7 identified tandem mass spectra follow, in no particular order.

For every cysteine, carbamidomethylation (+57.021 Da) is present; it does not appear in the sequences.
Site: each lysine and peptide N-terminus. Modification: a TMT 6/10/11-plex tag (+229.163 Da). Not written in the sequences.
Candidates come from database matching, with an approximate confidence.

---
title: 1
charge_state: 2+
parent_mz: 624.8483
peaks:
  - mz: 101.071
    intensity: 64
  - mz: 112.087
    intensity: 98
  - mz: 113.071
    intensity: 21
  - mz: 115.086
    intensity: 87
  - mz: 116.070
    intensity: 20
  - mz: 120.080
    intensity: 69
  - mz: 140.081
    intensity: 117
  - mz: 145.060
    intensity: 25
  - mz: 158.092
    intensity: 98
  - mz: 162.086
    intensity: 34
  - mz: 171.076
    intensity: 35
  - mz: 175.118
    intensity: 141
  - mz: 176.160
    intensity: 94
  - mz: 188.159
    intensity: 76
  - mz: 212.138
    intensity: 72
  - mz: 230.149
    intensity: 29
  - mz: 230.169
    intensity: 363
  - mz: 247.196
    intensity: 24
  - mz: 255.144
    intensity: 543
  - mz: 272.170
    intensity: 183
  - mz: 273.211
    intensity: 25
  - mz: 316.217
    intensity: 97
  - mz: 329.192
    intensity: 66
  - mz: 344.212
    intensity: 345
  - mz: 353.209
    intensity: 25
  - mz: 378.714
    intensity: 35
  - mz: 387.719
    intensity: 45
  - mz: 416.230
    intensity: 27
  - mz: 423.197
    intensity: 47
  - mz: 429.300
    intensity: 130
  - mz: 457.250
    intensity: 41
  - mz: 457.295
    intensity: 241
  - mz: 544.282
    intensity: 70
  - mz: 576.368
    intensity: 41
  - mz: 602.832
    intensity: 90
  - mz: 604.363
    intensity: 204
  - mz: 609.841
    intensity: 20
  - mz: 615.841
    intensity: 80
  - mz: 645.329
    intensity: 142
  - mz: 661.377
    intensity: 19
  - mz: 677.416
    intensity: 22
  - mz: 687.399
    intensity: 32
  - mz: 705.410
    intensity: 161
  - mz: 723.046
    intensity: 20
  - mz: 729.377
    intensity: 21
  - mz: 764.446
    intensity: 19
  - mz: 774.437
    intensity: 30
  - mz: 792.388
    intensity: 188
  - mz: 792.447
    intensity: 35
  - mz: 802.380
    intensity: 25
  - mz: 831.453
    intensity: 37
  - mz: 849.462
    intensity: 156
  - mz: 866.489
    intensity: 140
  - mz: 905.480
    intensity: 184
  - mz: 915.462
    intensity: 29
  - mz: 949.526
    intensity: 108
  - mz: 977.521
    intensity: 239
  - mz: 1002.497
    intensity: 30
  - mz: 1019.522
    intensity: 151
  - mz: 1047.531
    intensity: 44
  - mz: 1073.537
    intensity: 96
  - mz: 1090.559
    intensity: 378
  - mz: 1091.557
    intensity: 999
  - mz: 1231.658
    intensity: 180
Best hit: NLFTSGQPR (99%)
Molecular formula: C52[13C]4H90N15[15N]O16
Mass error: -0.4 ppm
Assignments: immonium Q (101.07) | immonium R-NH3 (112.09) | immonium F (120.08) | int. SG (145.06) | y1-NH3 (158.09) | y1 (175.12) | cleaved tag (230.17) | y2-NH3 (255.14) | y2 (272.17) | a1 (316.22) | b1 (344.21) | a2 (429.30) | y4 (457.25) | b2 (457.30) | y5 (544.28) | a3 (576.37) | b3 (604.36) | p-H2O^2+ (615.84) | y6 (645.33) | a4 (677.42) | b4-H2O (687.40) | b4 (705.41) | a5 (764.45) | b5-H2O (774.44) | b5 (792.45) | b6-H2O (831.45) | b6 (849.46) | y8 (905.48) | a7 (949.53) | b7 (977.52)

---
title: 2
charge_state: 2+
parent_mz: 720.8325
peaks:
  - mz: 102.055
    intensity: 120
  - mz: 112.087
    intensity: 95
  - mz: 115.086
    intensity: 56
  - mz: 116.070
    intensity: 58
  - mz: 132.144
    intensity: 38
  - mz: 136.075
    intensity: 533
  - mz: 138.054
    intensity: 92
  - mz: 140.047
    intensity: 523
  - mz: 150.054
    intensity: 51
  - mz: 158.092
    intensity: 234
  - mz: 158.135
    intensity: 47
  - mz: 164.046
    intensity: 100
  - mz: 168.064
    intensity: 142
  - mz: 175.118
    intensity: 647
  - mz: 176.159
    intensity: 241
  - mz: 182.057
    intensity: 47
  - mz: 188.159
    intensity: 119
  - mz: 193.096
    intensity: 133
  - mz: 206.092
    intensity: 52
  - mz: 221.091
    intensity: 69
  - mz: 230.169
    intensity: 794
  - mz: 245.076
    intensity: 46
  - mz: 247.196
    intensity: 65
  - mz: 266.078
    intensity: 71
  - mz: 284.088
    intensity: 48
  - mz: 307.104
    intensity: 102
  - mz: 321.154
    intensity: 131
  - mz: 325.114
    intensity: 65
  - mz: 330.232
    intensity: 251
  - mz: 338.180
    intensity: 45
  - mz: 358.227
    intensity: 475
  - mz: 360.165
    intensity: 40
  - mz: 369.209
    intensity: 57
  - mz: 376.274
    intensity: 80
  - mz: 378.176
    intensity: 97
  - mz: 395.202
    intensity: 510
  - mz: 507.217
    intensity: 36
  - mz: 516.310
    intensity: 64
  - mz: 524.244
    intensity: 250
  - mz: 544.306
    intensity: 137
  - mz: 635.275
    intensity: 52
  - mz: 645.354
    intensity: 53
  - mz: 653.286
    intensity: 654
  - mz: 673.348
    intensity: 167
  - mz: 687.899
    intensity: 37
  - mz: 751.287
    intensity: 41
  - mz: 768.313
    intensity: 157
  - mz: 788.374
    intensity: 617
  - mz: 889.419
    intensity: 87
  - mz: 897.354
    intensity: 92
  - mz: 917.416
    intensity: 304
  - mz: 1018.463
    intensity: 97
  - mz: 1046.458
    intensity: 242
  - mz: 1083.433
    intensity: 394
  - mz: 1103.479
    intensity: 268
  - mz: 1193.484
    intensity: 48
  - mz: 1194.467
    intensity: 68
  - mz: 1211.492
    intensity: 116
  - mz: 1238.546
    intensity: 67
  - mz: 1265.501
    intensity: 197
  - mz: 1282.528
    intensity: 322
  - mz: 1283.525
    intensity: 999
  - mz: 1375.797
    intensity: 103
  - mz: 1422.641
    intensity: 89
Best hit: QWEDEEGYR (99%)
Molecular formula: C60[13C]4H90N15[15N]O22
Mass error: -1.1 ppm
Assignments: immonium E (102.06) | immonium R-NH3 (112.09) | immonium Y (136.08) | y1-NH3 (158.09) | y1 (175.12) | int. GY-CO (193.10) | int. GY (221.09) | cleaved tag (230.17) | int. ED (245.08) | y2-NH3 (321.15) | a1 (330.23) | y2 (338.18) | b1 (358.23) | y3-NH3 (378.18) | y3 (395.20) | y4-NH3 (507.22) | a2 (516.31) | y4 (524.24) | b2 (544.31) | y5-H2O (635.28) | a3 (645.35) | y5 (653.29) | b3 (673.35) | y6-NH3 (751.29) | y6 (768.31) | b4 (788.37) | a5 (889.42) | y7 (897.35) | b5 (917.42) | a6 (1018.46) | b6 (1046.46) | y8 (1083.43) | b7 (1103.48)

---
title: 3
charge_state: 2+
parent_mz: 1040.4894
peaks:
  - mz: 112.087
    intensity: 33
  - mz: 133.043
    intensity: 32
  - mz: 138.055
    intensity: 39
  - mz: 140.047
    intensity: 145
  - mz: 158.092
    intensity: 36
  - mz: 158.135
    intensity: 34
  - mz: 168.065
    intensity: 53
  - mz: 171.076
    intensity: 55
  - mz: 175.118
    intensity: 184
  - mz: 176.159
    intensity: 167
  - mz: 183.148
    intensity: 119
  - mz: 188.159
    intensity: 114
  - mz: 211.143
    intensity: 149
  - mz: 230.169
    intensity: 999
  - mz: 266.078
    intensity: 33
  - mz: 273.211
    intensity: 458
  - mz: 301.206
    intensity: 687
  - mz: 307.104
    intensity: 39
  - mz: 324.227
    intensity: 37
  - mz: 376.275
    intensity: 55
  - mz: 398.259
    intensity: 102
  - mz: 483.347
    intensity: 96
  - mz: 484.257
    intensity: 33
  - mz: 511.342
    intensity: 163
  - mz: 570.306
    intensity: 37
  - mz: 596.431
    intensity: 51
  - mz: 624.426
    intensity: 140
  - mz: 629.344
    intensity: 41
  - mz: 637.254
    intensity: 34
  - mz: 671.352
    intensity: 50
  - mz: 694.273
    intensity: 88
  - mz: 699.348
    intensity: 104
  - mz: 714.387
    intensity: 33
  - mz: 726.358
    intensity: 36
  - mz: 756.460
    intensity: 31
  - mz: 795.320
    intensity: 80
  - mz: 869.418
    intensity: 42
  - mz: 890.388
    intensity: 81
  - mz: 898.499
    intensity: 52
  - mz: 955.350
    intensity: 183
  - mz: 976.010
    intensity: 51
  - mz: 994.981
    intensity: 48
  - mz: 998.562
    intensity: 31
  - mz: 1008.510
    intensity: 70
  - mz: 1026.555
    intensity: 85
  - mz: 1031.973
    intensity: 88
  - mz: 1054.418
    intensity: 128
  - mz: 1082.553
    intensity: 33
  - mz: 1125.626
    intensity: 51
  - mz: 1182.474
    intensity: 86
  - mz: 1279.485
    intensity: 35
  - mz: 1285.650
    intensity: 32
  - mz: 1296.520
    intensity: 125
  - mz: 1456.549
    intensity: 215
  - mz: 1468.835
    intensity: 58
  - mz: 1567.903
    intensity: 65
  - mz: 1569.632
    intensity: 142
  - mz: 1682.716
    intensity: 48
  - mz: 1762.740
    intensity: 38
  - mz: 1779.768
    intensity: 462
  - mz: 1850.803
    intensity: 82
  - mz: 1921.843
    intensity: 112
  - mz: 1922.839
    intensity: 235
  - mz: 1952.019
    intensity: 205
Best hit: APLLCNQVCTGGNCMR (99%)
Molecular formula: C80[13C]4H143N26[15N]O26S4
Mass error: -2.0 ppm
Assignments: immonium R-NH3 (112.09) | immonium C(cam) (133.04) | y1-NH3 (158.09) | y1 (175.12) | int. PL-CO (183.15) | int. PL (211.14) | cleaved tag (230.17) | a1 (273.21) | b1 (301.21) | int. PLL (324.23) | b2 (398.26) | a3 (483.35) | int. PLLC (484.26) | b3 (511.34) | a4 (596.43) | b4 (624.43) | y5 (637.25) | y6 (694.27) | int. PLLCNQ (726.36) | y7 (795.32) | y15^2+ (890.39) | b6 (898.50) | y8 (955.35) | a7 (998.56) | b7 (1026.56) | p-NH3^2+ (1031.97) | y9 (1054.42) | b8 (1125.63) | y10 (1182.47) | y11-NH3 (1279.49) | b9 (1285.65) | y11 (1296.52) | y12 (1456.55) | y13 (1569.63) | y14 (1682.72) | y15-NH3 (1762.74) | y15 (1779.77)

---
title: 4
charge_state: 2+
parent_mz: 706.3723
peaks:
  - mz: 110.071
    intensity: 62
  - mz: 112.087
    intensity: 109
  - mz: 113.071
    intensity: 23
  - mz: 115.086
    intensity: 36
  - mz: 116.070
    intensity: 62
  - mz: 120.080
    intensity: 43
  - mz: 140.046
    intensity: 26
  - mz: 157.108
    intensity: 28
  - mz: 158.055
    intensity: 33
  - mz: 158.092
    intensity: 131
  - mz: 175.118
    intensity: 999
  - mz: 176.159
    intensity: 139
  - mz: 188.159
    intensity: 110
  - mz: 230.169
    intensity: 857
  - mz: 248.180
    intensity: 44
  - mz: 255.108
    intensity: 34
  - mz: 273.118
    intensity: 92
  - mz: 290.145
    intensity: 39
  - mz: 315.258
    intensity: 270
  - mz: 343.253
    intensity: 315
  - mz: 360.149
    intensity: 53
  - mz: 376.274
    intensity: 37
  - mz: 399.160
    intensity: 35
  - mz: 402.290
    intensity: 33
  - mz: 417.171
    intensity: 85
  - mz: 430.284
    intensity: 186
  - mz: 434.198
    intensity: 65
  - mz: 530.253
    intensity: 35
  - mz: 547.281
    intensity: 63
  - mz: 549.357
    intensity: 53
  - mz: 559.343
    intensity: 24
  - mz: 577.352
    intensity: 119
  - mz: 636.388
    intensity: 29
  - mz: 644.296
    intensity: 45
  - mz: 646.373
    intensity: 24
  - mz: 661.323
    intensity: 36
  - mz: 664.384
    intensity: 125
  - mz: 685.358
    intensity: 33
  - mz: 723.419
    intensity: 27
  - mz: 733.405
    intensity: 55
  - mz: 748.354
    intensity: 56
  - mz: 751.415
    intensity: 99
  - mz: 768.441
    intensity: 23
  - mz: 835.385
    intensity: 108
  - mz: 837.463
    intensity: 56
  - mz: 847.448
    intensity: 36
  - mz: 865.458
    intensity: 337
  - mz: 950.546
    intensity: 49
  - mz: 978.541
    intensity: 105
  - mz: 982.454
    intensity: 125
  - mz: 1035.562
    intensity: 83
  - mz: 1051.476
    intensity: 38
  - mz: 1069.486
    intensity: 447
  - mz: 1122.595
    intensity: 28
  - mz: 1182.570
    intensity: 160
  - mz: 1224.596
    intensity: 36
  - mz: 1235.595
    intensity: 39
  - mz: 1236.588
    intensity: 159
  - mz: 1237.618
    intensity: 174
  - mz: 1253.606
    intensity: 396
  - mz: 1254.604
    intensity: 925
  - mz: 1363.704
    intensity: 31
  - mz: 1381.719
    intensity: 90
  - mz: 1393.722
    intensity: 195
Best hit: LSFSSNLGSDR (99%)
Molecular formula: C57[13C]4H99N16[15N]O21
Mass error: -0.4 ppm
Assignments: immonium R-NH3 (112.09) | immonium F (120.08) | y1-H2O (157.11) | y1-NH3 (158.09) | y1 (175.12) | cleaved tag (230.17) | y2-NH3 (273.12) | y2 (290.15) | a1 (315.26) | b1 (343.25) | y3-NH3 (360.15) | a2 (402.29) | y4-NH3 (417.17) | b2 (430.28) | y4 (434.20) | y5-NH3 (530.25) | y5 (547.28) | a3 (549.36) | b3-H2O (559.34) | b3 (577.35) | a4 (636.39) | y6-NH3 (644.30) | b4-H2O (646.37) | y6 (661.32) | b4 (664.38) | a5 (723.42) | b5-H2O (733.41) | y7 (748.35) | b5 (751.42) | y8 (835.39) | a6 (837.46) | b6-H2O (847.45) | b6 (865.46) | a7 (950.55) | b7 (978.54) | y9 (982.45) | b8 (1035.56) | y10-H2O (1051.48) | y10 (1069.49) | b9 (1122.60) | b10 (1237.62)

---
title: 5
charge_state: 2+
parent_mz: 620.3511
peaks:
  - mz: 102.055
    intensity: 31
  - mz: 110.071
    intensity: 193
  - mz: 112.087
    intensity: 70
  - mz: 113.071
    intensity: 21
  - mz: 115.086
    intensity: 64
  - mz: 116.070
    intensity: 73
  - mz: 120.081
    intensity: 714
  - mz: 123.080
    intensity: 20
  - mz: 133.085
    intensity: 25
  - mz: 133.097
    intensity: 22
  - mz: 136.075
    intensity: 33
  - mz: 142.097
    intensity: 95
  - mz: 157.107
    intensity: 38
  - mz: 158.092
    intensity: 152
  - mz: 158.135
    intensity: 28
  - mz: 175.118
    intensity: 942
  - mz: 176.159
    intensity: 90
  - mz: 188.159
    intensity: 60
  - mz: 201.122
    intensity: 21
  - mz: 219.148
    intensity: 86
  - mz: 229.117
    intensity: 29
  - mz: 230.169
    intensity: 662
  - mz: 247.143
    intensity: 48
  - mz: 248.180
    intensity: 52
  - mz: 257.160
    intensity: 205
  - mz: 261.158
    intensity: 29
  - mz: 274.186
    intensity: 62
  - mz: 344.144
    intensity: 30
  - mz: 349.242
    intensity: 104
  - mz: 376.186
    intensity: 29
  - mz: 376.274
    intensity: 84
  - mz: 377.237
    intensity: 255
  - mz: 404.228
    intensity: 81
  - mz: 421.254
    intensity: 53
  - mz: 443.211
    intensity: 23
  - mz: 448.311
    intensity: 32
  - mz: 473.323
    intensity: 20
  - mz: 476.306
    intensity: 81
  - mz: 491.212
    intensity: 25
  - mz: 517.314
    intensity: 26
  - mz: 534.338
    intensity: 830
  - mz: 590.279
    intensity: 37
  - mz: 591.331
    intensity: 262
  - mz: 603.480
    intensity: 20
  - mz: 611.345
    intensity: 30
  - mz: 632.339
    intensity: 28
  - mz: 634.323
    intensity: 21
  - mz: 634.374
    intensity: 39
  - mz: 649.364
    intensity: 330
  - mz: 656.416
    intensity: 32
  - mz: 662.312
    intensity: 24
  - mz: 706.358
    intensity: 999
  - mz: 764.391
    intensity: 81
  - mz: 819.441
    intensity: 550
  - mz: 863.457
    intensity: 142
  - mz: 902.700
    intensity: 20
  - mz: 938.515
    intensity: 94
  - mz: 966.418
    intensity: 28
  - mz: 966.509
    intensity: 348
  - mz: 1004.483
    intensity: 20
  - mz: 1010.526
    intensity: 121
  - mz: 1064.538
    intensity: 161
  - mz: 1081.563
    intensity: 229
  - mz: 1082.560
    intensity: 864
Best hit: FVDDLFVR (99%)
Molecular formula: C56[13C]4H91N12[15N]O15
Mass error: +1.2 ppm
Assignments: immonium R-NH3 (112.09) | immonium F (120.08) | y1-H2O (157.11) | y1-NH3 (158.09) | y1 (175.12) | int. DL-CO (201.12) | int. FV-CO (219.15) | int. DL (229.12) | cleaved tag (230.17) | int. FV (247.14) | y2-NH3 (257.16) | int. LF (261.16) | y2 (274.19) | int. DDL (344.14) | a1 (349.24) | int. DLF (376.19) | b1 (377.24) | y3-NH3 (404.23) | y3 (421.25) | int. VDDL (443.21) | a2 (448.31) | b2 (476.31) | int. DDLF (491.21) | y4-NH3 (517.31) | y4 (534.34) | b3 (591.33) | p-H2O^2+ (611.35) | y5-NH3 (632.34) | y5 (649.36) | b4 (706.36) | y6 (764.39) | b5 (819.44) | y7 (863.46) | a6 (938.52) | b6 (966.51)

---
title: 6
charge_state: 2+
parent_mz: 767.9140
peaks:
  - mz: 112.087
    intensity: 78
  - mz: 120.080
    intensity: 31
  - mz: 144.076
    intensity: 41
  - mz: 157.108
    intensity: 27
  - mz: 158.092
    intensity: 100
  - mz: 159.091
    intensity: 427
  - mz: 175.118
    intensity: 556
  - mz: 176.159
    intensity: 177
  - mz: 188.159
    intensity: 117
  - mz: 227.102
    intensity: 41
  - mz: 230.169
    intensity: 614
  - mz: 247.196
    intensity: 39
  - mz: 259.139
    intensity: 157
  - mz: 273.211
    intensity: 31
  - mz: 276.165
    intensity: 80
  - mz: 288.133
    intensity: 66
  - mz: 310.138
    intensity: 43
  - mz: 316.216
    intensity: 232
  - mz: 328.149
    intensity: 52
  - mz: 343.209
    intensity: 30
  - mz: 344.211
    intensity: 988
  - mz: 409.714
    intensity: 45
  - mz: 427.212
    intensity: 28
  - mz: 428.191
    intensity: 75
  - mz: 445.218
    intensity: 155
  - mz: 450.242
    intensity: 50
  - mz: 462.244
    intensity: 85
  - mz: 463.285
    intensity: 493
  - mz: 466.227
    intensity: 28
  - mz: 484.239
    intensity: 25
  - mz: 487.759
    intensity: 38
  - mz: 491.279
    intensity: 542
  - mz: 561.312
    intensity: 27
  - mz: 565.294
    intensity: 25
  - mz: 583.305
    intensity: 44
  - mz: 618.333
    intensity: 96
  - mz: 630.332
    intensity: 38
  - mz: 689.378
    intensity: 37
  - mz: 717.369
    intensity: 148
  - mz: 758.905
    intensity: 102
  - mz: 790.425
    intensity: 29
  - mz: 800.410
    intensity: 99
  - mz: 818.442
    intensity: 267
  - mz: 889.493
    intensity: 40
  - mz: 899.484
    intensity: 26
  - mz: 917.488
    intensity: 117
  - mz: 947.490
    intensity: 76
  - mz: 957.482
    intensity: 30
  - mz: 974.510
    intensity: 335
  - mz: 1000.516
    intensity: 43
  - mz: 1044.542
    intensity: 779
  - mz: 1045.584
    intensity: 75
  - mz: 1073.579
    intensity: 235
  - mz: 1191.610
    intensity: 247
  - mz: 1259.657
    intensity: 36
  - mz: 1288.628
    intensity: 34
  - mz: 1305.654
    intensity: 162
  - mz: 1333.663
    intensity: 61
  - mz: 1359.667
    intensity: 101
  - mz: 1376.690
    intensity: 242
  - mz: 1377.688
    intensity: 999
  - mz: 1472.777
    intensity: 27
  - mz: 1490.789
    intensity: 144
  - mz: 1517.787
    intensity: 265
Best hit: NFPETVGVWTR (99%)
Molecular formula: C68[13C]4H108N17[15N]O19
Mass error: -0.5 ppm
Assignments: immonium R-NH3 (112.09) | immonium F (120.08) | y1-H2O (157.11) | y1-NH3 (158.09) | immonium W (159.09) | y1 (175.12) | int. PE (227.10) | cleaved tag (230.17) | y2-NH3 (259.14) | y2 (276.17) | int. WT (288.13) | int. PET-H2O (310.14) | a1 (316.22) | int. PET (328.15) | b1 (344.21) | y3-NH3 (445.22) | y3 (462.24) | a2 (463.29) | int. PETVG (484.24) | b2 (491.28) | y4 (561.31) | int. PETVGV (583.31) | y5 (618.33) | a4 (689.38) | b4 (717.37) | p-H2O^2+ (758.91) | b5-H2O (800.41) | y7 (818.44) | a6 (889.49) | b6-H2O (899.48) | b6 (917.49) | y8 (947.49) | b7-NH3 (957.48) | b7 (974.51) | y9 (1044.54) | a8 (1045.58) | b8 (1073.58) | y10 (1191.61) | b9 (1259.66)

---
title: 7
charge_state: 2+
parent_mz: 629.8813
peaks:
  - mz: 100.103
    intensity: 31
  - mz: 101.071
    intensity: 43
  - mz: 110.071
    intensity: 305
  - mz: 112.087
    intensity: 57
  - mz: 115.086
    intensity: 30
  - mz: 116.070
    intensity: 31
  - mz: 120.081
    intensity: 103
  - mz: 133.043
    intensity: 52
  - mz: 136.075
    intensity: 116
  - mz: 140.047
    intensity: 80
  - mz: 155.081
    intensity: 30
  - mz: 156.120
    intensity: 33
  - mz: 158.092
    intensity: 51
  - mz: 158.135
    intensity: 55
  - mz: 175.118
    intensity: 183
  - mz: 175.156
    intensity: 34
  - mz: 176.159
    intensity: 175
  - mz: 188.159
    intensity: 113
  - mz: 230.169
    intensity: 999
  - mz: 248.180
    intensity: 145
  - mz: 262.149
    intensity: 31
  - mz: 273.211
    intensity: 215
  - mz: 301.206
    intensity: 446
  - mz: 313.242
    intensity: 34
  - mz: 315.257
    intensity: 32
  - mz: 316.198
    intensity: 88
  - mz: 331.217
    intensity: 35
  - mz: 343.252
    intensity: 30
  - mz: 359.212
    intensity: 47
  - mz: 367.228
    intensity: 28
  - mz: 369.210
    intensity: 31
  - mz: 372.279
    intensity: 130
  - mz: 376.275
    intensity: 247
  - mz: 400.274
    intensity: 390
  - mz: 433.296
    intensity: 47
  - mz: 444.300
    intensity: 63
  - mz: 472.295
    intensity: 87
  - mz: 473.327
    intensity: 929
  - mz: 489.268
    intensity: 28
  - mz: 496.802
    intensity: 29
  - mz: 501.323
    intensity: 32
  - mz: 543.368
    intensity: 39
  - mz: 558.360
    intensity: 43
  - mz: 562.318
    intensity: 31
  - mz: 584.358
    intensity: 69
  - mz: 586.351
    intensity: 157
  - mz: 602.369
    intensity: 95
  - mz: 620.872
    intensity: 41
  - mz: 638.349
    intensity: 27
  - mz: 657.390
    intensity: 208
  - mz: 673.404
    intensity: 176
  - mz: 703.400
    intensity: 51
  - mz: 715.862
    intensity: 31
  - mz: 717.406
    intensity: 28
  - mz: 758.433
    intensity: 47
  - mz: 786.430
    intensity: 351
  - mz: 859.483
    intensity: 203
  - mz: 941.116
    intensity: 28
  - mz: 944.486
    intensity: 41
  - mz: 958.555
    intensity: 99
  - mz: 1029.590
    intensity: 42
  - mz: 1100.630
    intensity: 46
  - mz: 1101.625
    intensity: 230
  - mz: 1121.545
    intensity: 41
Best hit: AVWAEPK (99%)
Molecular formula: C54[13C]8H97N11[15N]2O14
Mass error: -0.5 ppm
Assignments: cleaved tag (230.17) | a1 (273.21) | b1 (301.21) | a2 (372.28) | y1 (376.28) | b2 (400.27) | y2 (473.33) | a3 (558.36) | y3-H2O (584.36) | b3 (586.35) | y3 (602.37) | p-H2O^2+ (620.87) | b4 (657.39) | y4 (673.40) | a5 (758.43) | b5 (786.43) | y5 (859.48) | y6 (958.56)

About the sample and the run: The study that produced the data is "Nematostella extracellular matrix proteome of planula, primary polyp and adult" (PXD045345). The sample comes from Nematostella vectensis. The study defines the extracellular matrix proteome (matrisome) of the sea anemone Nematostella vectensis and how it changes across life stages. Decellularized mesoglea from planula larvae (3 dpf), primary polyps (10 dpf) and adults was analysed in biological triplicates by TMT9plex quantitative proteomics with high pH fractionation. Conditions of this sample: material: decellularized mesoglea (extracellular matrix). The sample was digested using trypsin. Source instrument: Q Exactive.